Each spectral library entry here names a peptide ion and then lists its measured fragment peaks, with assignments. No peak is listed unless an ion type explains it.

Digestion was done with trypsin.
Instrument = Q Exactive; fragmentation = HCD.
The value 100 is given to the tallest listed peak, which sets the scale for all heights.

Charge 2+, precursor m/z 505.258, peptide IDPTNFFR
70.065 74 imm P
74.060 7 imm T
86.097 100 imm L/I
88.040 4 imm D
120.081 50 imm F
171.113 14 PT-28 internal
175.120 11 y1
199.108 7 PT internal
201.124 21 a2
229.120 16 b2
391.204 29 y6^2
469.257 7 y3
583.299 18 y4
684.346 22 y5
781.401 24 y6
Posterior probability: 0.99